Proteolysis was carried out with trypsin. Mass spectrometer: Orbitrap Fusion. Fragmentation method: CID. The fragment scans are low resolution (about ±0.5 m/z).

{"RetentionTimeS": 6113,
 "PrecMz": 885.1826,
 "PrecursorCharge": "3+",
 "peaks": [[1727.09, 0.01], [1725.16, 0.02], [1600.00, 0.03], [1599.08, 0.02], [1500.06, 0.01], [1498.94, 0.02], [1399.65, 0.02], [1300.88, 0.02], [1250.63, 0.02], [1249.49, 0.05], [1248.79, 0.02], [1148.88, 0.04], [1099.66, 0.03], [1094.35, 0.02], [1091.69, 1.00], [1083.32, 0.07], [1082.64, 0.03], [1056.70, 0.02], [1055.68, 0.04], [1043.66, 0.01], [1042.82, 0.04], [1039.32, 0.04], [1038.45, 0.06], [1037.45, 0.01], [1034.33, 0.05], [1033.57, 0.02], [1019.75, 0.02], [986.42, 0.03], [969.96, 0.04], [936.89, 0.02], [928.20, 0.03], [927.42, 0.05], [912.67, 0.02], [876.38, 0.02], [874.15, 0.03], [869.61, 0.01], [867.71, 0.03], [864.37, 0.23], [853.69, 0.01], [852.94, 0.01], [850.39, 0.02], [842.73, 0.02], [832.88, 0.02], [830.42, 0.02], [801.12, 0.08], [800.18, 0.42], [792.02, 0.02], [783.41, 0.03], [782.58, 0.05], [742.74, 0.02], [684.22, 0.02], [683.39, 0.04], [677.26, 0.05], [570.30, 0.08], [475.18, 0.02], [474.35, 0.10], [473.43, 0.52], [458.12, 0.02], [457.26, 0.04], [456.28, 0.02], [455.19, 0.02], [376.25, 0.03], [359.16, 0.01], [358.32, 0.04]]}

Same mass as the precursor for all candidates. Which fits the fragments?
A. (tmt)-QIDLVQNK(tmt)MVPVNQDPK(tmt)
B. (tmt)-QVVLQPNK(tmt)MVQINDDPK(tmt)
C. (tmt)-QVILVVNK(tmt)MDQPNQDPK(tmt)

(tmt)-QVILVVNK(tmt)MDQPNQDPK(tmt), listed as C.

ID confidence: 0.99
Peaks accounted for:
  376.25 y1
  473.43 y2
  927.42 y6
  1055.68 y7
  986.42 y13(2+)
  1042.82 y14(2+)
  1148.88 y16(2+)
  457.26 b2
  683.39 b4
  782.58 b5
  677.26 b8(2+)
  742.74 b9(2+)
  1599.08 b10
  800.18 b10(2+)
  1727.09 b11
  864.37 b11(2+)
  1038.45 y7-NH3
  570.30 b3 or y3-H2O
  458.12 b2 M+1
  474.35 y2 M+1
  684.22 b4 M+1
  783.41 b5 M+1
  1039.32 y7-NH3 M+1
  1056.70 y7 M+1